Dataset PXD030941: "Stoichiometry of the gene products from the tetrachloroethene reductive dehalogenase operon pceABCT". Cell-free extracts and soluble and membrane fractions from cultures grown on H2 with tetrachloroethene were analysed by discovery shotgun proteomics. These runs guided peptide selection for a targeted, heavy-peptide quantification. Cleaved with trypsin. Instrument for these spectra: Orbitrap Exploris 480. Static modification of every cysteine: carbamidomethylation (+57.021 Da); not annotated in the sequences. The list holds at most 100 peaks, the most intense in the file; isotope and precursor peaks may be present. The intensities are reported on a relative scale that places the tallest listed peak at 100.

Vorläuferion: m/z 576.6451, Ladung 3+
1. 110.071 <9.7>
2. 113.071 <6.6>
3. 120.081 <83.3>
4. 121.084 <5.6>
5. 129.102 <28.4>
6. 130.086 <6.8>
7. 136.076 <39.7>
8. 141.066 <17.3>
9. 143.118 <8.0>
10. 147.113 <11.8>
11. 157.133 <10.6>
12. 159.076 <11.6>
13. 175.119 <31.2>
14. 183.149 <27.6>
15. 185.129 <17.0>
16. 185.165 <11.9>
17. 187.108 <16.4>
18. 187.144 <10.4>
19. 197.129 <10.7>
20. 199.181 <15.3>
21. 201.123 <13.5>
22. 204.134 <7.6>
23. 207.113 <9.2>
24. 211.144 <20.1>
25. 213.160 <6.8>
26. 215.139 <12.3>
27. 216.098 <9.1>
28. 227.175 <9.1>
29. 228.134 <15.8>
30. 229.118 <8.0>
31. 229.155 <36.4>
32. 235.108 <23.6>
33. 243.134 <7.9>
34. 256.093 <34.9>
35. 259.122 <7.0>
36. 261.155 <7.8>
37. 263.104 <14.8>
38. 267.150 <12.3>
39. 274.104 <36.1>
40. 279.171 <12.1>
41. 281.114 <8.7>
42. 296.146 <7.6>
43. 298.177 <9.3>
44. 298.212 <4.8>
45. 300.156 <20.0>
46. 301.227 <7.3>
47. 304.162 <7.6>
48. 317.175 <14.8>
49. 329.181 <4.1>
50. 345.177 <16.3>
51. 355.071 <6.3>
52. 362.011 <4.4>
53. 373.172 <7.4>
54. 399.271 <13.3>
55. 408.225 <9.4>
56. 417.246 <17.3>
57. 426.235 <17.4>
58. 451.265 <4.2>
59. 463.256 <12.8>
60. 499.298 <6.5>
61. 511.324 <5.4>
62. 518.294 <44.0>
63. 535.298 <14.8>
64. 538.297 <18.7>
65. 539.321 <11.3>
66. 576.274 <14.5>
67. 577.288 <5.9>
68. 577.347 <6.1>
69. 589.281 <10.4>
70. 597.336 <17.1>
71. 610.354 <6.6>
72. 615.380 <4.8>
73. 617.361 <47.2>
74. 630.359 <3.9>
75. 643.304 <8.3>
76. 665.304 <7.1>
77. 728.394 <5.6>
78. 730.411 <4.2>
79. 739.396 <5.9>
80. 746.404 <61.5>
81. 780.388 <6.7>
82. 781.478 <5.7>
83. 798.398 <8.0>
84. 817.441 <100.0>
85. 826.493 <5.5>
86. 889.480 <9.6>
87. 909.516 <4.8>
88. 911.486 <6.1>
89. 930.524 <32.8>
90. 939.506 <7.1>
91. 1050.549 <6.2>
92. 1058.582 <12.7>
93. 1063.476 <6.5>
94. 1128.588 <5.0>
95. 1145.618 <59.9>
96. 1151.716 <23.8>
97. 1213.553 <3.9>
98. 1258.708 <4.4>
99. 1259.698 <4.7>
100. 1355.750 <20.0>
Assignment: GTDVPLSQIAEVTIER
Conf.: 0.99
Precursor error: +1.9 ppm
Share of listed intensity explained: 44%
Neutral mass: 1726.913 Da
Specificity: one end was not made by the enzyme
Annotation: 141.066 is b2-H2O, 159.076 is b2, 175.119 is y1, 256.093 is b3-H2O, 274.104 is b3, 298.177 is internal-PLS, 300.156 is internal-AEV, 304.162 is y2, 329.181 is internal-LSQ, 345.177 is a4, 373.172 is b4, 417.246 is y3, 426.235 is internal-PLSQ, 518.294 is y4, 539.321 is internal-PLSQI, 610.354 is internal-PLSQIA, 617.361 is y5, 728.394 is y6-H2O, 746.404 is y6, 780.388 is b8-H2O, 798.398 is b8, 817.441 is y7, 911.486 is b9, 930.524 is y8, 1058.582 is y9, 1128.588 is y10-NH3, 1145.618 is y10, 1258.708 is y11, 1355.750 is y12